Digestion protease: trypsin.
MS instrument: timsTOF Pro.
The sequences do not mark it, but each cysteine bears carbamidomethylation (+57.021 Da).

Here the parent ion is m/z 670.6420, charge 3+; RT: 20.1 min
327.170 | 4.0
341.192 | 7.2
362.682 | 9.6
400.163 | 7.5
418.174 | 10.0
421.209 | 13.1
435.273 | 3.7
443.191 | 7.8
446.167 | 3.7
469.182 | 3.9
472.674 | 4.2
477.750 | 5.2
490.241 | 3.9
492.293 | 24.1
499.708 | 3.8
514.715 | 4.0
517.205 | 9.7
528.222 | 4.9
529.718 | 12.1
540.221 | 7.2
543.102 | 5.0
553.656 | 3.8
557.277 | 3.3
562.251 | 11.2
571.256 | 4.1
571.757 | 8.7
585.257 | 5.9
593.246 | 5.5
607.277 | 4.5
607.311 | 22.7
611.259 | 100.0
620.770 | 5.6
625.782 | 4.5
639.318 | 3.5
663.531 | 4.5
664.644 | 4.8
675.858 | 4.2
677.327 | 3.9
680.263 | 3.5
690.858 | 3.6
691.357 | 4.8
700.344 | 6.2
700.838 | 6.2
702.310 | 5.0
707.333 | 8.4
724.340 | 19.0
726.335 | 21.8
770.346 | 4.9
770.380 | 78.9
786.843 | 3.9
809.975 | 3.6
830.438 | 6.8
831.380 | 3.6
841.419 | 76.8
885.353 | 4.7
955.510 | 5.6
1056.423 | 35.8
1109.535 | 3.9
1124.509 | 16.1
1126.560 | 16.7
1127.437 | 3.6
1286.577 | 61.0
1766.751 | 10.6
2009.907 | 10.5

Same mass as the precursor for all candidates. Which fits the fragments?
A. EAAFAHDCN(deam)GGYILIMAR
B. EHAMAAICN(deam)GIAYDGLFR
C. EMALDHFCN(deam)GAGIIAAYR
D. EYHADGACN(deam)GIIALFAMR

Answer: B (EHAMAAICN(deam)GIAYDGLFR). Matched b and y ion counts: 0 for A, 19 for B, 0 for C and 0 for D.

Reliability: good
Ion assignments: b7(2+) at 362.682; y7(2+) at 421.209; y3 at 435.273; int ICN(deam)G at 446.167; b4 at 469.182; y8(2+) at 477.750; y4 at 492.293; b5 at 540.221; b11(2+) at 585.257; b6-18 at 593.246; y5 at 607.311; b6 at 611.259; b12(2+) at 620.770; prec-18(3+) at 664.644; y12(2+) at 700.344; b13(2+) at 702.310; b7 at 724.340; y6 at 770.380; y7 at 841.419; b10 at 1056.423; y10-17 at 1109.535; y10 at 1126.560; y11 at 1286.577; prec at 2009.907